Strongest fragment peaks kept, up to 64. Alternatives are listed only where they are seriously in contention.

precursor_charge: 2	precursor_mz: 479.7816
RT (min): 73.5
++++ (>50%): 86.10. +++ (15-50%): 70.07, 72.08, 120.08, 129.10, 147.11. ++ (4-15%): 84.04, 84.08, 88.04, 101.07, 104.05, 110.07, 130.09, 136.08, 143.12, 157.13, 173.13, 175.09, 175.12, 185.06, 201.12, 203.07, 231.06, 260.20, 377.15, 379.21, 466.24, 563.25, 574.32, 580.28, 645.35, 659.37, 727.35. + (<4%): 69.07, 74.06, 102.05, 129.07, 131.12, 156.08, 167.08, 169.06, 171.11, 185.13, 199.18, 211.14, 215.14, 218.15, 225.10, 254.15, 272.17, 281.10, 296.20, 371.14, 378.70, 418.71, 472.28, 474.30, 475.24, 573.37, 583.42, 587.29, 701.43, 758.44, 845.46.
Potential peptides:
1. LSIAVEQAK (confidence 98%)
Elemental formula: C42H75N11O14; Error: -0.9 ppm; Share of listed intensity explained: 52%; Cleavages seen: 6 of 8; Organism: Homo sapiens; Observed mass: 957.549 Da; Residues the ladder does not order: L1-S2, E6-Q7
Marked peaks: 72.08 [imm V]; 84.04 [imm E-18]; 84.08 [imm K-17]; 86.10 [imm L/I]; 101.07 [imm Q]; 102.05 [imm E]; 129.10 [y1-18]; 130.09 [y1-17]; 143.12 [internal AV-28]; 147.11 [y1]; 157.13 [internal IA-28]; 171.11 [internal AV]; 173.13 [a2]; 185.13 [internal IA]; 201.12 [b2]; 218.15 [y2]; 296.20 [b3-18]; 475.24 [y4]; 574.32 [y5]; 645.35 [y6]; 758.44 [y7]

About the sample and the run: This sample is of Homo sapiens origin. Sample details: strain: K562; treatment: none (nuclear proteome); extract: nuclear extract, FASP digest; method: label-free, SAX fractionation; fraction: SAX pH 11. The proteins had been digested by trypsin. For these spectra the fragmentation method was HCD.